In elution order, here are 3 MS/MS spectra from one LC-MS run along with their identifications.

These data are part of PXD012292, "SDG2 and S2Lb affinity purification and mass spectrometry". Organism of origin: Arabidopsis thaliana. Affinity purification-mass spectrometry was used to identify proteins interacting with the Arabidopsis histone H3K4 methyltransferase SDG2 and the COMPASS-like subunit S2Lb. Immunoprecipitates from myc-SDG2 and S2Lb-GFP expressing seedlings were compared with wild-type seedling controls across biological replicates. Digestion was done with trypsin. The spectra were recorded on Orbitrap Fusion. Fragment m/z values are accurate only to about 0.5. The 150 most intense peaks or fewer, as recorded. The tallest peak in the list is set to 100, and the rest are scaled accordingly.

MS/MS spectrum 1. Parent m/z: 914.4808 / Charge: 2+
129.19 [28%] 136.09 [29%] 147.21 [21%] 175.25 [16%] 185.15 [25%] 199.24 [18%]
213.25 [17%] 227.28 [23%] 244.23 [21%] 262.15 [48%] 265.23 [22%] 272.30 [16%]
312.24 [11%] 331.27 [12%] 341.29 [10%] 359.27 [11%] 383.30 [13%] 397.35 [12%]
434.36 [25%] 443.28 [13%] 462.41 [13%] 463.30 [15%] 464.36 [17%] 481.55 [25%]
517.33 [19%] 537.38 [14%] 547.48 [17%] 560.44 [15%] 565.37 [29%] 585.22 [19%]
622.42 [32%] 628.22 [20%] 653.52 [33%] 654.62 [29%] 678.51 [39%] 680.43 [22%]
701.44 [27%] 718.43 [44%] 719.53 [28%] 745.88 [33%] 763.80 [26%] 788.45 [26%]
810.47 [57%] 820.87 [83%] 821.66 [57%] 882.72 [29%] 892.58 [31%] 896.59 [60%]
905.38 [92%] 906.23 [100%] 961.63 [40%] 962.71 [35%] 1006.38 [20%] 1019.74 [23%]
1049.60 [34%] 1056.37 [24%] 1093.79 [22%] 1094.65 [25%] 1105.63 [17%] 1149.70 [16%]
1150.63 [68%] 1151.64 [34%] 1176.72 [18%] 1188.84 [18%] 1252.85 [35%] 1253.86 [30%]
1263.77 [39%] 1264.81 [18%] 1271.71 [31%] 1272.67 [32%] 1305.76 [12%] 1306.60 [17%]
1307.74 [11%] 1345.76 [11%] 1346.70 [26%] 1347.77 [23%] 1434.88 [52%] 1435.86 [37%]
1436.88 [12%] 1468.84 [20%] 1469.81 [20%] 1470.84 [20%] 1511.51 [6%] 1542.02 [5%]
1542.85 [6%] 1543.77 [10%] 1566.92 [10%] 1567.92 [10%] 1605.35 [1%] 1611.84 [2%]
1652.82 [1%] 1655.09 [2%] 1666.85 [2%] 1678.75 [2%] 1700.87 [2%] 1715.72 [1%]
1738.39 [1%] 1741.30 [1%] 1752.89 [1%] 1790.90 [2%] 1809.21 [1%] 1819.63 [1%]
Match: LSLNHLTLQSVSASDSR
How sure: 0.98
Also possible: nothing close
Mods: none
Chemical formula: C76H130N24O28
Calculated monoisotopic mass: 1826.9486 Da
Bond coverage: 8 of 16
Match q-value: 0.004
Observed mass: 1826.947 Da
Ions assigned: 175.25 [y1]; 244.23 [y2-H2O]; 262.15 [y2]; 359.27 [y3-H2O]; 464.36 [y4]; 517.33 [y5-H2O]; 537.38 [a5]; 547.48 [b5-H2O]; 565.37 [b5]; 622.42 [y6]; 678.51 [b6]; 892.58 [b8]; 905.38 [parent-H2O(2+)]; 1049.60 [y10]; 1150.63 [y11]; 1151.64 [y11+i]; 1188.84 [b11-H2O]; 1263.77 [y12]; 1264.81 [y12+i]; 1434.88 [b14-NH3]; 1435.86 [b14-NH3+i]; 1566.92 [b15]; 1567.92 [b15+i]

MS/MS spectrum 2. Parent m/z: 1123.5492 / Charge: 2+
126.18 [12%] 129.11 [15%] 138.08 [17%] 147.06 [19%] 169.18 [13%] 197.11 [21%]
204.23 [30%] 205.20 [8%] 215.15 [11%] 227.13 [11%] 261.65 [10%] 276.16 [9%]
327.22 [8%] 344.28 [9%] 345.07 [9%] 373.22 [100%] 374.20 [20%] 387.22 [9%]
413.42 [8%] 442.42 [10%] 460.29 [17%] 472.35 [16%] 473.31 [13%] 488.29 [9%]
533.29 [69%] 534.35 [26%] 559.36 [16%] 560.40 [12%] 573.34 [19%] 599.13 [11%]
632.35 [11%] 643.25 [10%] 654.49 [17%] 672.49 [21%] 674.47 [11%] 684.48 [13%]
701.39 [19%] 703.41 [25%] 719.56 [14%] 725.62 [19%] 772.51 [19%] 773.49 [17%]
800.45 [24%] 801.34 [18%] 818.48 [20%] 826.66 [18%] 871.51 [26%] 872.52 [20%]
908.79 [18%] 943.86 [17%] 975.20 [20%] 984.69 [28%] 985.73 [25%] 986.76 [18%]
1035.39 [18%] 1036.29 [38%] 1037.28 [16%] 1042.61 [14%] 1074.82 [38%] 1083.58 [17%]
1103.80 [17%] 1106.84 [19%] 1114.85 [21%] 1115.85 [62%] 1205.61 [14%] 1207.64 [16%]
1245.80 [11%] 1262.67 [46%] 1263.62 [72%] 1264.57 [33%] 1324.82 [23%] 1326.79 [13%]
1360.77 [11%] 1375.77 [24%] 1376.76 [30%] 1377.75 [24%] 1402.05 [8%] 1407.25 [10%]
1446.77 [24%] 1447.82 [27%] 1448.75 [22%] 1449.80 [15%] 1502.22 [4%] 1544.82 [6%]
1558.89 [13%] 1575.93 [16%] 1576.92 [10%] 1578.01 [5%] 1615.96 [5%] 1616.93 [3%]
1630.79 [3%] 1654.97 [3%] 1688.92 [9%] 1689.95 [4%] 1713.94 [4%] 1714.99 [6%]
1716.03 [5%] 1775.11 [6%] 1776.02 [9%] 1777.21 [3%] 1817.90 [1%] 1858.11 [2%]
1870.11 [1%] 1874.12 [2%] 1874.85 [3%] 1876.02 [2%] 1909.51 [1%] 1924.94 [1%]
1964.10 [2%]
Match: VPFQSLQALGC[+57.0215]QVDAVC[+57.0215]PEK
How sure: 0.99
Also possible: nothing close
Mods: carbamidomethylation on C11 and carbamidomethylation on C17
Chemical formula: C97H156N26O31S2
Calculated monoisotopic mass: 2245.0871 Da
Bond coverage: 16 of 19
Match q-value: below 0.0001
Observed mass: 2245.084 Da
Ions assigned: 129.11 [y1-H2O]; 147.06 [y1]; 169.18 [a2]; 197.11 [b2]; 276.16 [y2]; 344.28 [b3]; 373.22 [y3]; 374.20 [y3+i]; 472.35 [b4]; 533.29 [y4]; 534.35 [y4+i]; 559.36 [b5]; 632.35 [y5]; 654.49 [b6-H2O]; 672.49 [b6]; 703.41 [y6]; 772.51 [a7]; 800.45 [b7]; 818.48 [y7]; 871.51 [b8]; 984.69 [b9]; 1114.85 [parent-H2O(2+)]; 1205.61 [y10]; 1262.67 [y11]; 1375.77 [y12]; 1446.77 [y13]; 1447.82 [y13+i]; 1713.94 [b16]; 1874.12 [b17]

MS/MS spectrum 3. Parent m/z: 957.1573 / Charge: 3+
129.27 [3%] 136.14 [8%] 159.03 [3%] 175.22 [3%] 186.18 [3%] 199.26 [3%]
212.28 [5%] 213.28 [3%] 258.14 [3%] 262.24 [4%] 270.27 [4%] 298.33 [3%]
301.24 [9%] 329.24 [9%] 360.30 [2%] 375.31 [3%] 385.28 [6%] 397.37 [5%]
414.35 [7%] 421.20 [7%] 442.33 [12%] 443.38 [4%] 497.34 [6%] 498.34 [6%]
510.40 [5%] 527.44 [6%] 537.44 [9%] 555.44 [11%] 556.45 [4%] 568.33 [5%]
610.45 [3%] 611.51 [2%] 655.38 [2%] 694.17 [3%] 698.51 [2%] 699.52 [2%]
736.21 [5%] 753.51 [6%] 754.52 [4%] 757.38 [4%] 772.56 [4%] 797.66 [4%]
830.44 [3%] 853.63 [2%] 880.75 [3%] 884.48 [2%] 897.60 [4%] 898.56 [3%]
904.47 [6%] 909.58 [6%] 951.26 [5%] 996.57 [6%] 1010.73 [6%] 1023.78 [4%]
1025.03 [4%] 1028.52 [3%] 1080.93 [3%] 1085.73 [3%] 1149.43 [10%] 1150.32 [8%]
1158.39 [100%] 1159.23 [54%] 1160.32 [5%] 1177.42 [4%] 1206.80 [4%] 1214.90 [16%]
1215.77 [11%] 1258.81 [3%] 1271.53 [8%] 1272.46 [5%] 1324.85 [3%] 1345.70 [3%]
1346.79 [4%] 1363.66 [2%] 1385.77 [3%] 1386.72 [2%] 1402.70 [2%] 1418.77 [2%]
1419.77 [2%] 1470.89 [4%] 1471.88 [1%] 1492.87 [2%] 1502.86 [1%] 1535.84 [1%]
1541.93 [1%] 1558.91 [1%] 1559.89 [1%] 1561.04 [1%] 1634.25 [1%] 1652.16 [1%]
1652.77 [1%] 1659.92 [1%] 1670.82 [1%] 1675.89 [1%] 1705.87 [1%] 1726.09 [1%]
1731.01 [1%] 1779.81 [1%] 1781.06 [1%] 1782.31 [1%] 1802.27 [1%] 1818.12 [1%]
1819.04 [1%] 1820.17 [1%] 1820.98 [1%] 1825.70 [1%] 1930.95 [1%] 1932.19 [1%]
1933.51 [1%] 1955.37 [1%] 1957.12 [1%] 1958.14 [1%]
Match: ATGVLLPGDDIGSDSFWQLTWLHVNK
How sure: 0.99
Also possible: nothing close
Mods: none
Chemical formula: C132H197N33O39
Calculated monoisotopic mass: 2868.4446 Da
Bond coverage: 11 of 25
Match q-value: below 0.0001
Observed mass: 2868.450 Da
Ions assigned: 159.03 [Imm-W]; 301.24 [a4]; 329.24 [b4]; 360.30 [y3]; 414.35 [a5]; 442.33 [b5]; 443.38 [b5+i]; 497.34 [y4]; 527.44 [a6]; 537.44 [b6-H2O]; 555.44 [b6]; 556.45 [b6+i]; 610.45 [y5]; 897.60 [y7]; 898.56 [y7+i]; 909.58 [y15(2+)]; 1010.73 [y8]; 1023.78 [y17(2+)]; 1028.52 [b20-H2O(2+)]; 1149.43 [y20-H2O(2+) or y20-NH3(2+)]; 1158.39 [y20(2+)]; 1214.90 [y21(2+)]; 1324.85 [y10]